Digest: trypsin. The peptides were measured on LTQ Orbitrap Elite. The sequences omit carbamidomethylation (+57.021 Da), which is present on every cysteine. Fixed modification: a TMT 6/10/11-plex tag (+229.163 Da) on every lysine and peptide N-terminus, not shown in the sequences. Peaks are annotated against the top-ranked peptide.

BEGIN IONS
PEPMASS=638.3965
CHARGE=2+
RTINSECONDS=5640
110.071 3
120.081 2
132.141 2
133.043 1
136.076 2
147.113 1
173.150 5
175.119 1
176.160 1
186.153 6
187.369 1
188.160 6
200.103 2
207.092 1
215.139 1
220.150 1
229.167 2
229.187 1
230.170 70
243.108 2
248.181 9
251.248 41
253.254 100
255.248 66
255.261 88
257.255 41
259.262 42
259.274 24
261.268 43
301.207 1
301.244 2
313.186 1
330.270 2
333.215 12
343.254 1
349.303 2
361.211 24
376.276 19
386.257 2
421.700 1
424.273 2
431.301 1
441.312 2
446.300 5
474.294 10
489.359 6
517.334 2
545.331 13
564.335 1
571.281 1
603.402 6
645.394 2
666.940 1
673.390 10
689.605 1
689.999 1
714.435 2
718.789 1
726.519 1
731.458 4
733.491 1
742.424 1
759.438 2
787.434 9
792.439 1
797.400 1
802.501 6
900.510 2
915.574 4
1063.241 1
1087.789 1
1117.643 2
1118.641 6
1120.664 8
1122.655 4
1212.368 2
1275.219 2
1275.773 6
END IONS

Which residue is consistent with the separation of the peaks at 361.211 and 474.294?
The distance between the peaks is 113.083, which fits the residue mass of leucine or isoleucine (L/I), 113.084.

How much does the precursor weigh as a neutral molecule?
That works out to 1274.778 Da: (m/z − 1.00728) × 2.

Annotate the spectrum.
376.276 = y1, 489.359 = y2, 603.402 = y3, 731.458 = y4, 802.501 = y5, 915.574 = y6, 361.211 = b1, 474.294 = b2, 545.331 = b3, 673.390 = b4, 787.434 = b5, 900.510 = b6, 714.435 = y4-NH3, 333.215 = a1, 446.300 = a2, 517.334 = a3, 645.394 = a4, 759.438 = a5, 230.170 = intact tag

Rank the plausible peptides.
{"MIAQNIK": "99%"}